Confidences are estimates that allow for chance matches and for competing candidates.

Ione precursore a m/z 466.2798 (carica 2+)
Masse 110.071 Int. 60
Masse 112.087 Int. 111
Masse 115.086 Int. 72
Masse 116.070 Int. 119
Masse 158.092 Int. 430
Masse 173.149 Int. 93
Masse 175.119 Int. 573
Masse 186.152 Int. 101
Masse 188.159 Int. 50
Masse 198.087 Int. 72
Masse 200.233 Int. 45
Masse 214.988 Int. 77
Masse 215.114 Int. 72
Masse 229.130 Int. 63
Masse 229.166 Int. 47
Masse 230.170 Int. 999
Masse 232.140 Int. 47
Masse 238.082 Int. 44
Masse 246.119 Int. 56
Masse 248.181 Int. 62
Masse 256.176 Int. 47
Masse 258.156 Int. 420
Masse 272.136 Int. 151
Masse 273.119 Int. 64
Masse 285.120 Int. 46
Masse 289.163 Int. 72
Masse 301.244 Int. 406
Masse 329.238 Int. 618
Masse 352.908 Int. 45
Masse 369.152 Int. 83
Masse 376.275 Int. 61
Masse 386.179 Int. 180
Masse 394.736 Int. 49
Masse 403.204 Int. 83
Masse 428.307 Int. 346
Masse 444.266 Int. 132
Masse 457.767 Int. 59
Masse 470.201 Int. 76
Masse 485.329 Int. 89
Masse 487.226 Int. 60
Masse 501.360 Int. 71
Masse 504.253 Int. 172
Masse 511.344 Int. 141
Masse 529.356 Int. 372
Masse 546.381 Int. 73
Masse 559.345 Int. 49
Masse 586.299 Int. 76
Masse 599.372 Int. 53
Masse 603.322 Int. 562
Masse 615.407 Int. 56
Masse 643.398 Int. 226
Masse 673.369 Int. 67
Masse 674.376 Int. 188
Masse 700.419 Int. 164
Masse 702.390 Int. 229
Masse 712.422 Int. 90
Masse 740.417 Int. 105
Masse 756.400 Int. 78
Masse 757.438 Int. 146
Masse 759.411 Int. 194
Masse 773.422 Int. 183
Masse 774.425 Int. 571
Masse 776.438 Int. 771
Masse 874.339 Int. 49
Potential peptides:
* [TMT6plex]-VVTNGGR	secure
PTMs: a TMT 6/10/11-plex tag on the N-terminus | Chemical formula: C36[13C]4H71N12[15N]O12 | Calculated monoisotopic mass: 930.5450 Da | Mass error: +0.1 ppm | Matched intensity: 58% | Observed mass: 930.545 Da
Labelled peaks: Imm-R-NH3 (112.087), y1-NH3 (158.092), y1 (175.119), y2-NH3 (215.114), tag ion (230.170), y2 (232.140), y3-NH3 (272.136), internal TNG (273.119), y3 (289.163), a1 (301.244), b1 (329.238), y4-NH3 (386.179), y4 (403.204), b2 (428.307), prec-NH3 2+ (457.767), y5-NH3 (487.226), a3 (501.360), y5 (504.253), b3-H2O (511.344), b3 (529.356), y6-NH3 (586.299), y6 (603.322), a4 (615.407), b4 (643.398), b5 (700.419), b6-NH3 (740.417), b6 (757.438)

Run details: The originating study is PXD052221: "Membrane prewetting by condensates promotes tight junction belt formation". Origin (species): Canis lupus familiaris. Sample details: strain: MDCK-II. Peptides were produced with trypsin as the protease. MS/MS acquired on Orbitrap Fusion Lumos.